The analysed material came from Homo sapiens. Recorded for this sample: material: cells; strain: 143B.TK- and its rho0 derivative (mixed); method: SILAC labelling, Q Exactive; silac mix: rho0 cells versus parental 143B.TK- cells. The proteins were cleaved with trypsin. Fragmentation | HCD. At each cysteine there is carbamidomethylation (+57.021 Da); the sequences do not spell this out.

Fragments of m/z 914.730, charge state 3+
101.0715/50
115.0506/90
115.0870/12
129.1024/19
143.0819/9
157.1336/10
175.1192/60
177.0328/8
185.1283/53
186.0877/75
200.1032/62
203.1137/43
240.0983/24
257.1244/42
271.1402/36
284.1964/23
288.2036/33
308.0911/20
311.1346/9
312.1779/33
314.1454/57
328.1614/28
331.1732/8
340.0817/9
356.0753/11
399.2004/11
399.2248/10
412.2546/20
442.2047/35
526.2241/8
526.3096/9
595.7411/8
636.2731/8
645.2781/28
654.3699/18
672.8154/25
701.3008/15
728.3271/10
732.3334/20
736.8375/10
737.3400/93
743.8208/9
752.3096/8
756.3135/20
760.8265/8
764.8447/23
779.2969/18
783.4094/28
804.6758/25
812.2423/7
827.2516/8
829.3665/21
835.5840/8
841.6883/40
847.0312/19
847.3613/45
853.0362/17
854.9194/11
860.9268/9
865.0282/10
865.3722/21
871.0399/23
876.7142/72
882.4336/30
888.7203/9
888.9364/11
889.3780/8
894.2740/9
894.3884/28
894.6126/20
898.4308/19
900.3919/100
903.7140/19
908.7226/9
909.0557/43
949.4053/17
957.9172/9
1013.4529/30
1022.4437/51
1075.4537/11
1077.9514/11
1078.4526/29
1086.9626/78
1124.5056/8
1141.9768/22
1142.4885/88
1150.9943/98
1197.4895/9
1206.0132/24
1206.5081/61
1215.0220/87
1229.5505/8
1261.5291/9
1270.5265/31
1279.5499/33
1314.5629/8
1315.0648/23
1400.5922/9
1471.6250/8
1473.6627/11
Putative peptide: (carb)-AAQQQEEQEEKEEEDDEQTLHR
Probability: 0.99
Other possibilities: -
Monoisotopic mass: 2741.1649 Da
Bonds covered: 19 of 21
Precursor neutral mass: 2741.168 Da
Stretches of unproven order: Q8-E9, T19-L20
Fragment ions: [(101.0715, "imm(Q)"), (115.0506, "b1"), (175.1192, "y1"), (186.0877, "b2"), (200.1032, "AQ internal"), (257.1244, "QQ internal"), (312.1779, "y2"), (314.1454, "b3"), (328.1614, "AQQ internal"), (442.2047, "b4"), (526.3096, "y4"), (636.2731, "y10++"), (654.3699, "y5"), (764.8447, "y12++"), (783.4094, "y6"), (829.3665, "y13++"), (853.0362, "y20+++"), (865.3722, "b14++"), (876.7142, "y21+++"), (898.4308, "y7"), (908.7226, "parent-H2O+++"), (909.0557, "parent-NH3+++"), (949.4053, "y15-NH3++"), (957.9172, "y15++"), (1013.4529, "y8"), (1022.4437, "y16++"), (1077.9514, "y17-H2O++"), (1078.4526, "y17-NH3++"), (1086.9626, "y17++"), (1124.5056, "y9-H2O"), (1141.9768, "y18-H2O++"), (1142.4885, "y9"), (1150.9943, "y18++"), (1206.0132, "y19-H2O++"), (1206.5081, "y19-NH3++"), (1215.0220, "y19++"), (1270.5265, "y20-NH3++"), (1314.5629, "y21++"), (1315.0648, "y21++ M+1"), (1400.5922, "y11"), (1471.6250, "b12")]